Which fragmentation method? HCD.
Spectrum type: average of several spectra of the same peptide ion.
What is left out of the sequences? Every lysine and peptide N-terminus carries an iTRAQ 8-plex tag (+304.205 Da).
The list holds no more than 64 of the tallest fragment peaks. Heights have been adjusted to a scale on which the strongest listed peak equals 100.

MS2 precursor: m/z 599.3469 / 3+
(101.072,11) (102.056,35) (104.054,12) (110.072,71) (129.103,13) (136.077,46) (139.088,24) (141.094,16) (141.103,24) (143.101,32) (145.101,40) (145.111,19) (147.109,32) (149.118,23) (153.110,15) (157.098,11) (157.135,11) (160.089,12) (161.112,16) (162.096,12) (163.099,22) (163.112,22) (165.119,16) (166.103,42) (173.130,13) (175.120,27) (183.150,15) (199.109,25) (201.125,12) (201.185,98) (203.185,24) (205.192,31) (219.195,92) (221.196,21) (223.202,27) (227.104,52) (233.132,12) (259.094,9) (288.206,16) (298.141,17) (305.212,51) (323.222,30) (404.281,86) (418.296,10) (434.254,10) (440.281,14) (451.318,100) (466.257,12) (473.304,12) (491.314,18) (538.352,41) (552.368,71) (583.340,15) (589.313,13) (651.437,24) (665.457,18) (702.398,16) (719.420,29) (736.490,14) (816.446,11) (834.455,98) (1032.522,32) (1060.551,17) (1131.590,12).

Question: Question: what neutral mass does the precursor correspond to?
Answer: From (m/z − 1.00728) × 3 we get 1795.019 Da.

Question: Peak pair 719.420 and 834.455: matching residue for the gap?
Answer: Taking the difference yields 115.035, in agreement with aspartate (D), residue mass 115.027.

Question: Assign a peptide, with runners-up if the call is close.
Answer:
1. VSLDDPEALTK (confidence 99%)

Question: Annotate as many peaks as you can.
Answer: 451.32 -> y1; 834.46 -> b5; 404.28 -> b1; 552.37 -> y2; 305.21 -> whole tag; 102.06 -> immonium E; 719.42 -> b4; 665.46 -> y3; 491.31 -> b2; 298.14 -> internal-PEA; 1060.55 -> b7; 736.49 -> y4; 1131.59 -> b8; 473.30 -> b2-H2O; 816.45 -> b5-H2O

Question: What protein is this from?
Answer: Carbamoyl phosphate synthase large chain (carB, P00968), residues 413 to 423.

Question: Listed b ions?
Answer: b1, b2, b4, b5, b7 and b8.

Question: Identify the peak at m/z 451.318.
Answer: Assignment for m/z 451.318: y1, i.e. the last residue (K), charge 1+.